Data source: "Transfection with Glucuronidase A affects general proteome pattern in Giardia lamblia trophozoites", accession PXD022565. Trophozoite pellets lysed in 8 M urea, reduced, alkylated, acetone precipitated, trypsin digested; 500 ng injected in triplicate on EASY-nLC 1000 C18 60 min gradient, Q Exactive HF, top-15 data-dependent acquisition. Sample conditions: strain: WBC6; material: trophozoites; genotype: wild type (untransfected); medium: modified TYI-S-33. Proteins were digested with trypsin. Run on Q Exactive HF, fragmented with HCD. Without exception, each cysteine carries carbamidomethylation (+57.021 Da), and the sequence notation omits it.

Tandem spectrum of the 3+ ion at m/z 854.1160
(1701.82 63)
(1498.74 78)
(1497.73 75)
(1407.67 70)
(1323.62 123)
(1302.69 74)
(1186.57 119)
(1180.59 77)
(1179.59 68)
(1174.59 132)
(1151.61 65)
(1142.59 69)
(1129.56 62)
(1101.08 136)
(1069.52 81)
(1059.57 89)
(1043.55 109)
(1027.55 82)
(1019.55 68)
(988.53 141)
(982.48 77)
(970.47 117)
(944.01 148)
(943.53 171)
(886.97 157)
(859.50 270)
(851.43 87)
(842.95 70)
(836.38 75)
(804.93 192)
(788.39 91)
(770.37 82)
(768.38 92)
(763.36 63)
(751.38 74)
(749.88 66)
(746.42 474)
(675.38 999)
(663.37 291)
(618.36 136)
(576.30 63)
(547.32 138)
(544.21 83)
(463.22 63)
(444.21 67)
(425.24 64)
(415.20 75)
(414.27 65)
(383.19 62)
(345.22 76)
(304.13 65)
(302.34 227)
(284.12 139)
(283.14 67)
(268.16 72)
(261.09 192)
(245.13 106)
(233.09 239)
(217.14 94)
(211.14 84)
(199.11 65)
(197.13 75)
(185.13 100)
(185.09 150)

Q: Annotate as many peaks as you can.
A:
675.38 → y7
746.42 → y8
859.50 → y9
233.09 → a2
261.09 → b2
943.53 → y19 2+
886.97 → y18 2+
988.53 → y10
547.32 → y5
1101.08 → y22 2+
618.36 → y6
1174.59 → y12
970.47 → b9-NH3
185.13 → int(LA)
788.39 → b7
1059.57 → y11
851.43 → b16 2+
544.21 → b5-H2O
770.37 → b7-H2O
345.22 → y3
751.38 → b14 2+
1302.69 → y13
842.95 → y17-NH3 2+
1701.82 → b16

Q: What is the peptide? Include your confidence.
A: EMVDSLLAQLASKDAELAGATTGLR
Match probability: 0.99

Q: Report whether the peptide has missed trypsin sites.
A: The enzyme failed to cut after K13, giving a count of 1.

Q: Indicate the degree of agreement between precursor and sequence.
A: Since the calculated m/z is 854.1144, the error works out to +1.9 ppm.

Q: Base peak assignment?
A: You are looking at y7 at m/z 675.38, which corresponds to the last 7 residues (GATTGLR), charge 1+.

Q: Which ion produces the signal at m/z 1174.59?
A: Identity of m/z 1174.59: y12 - the last 12 residues (DAELAGATTGLR), charge 1+.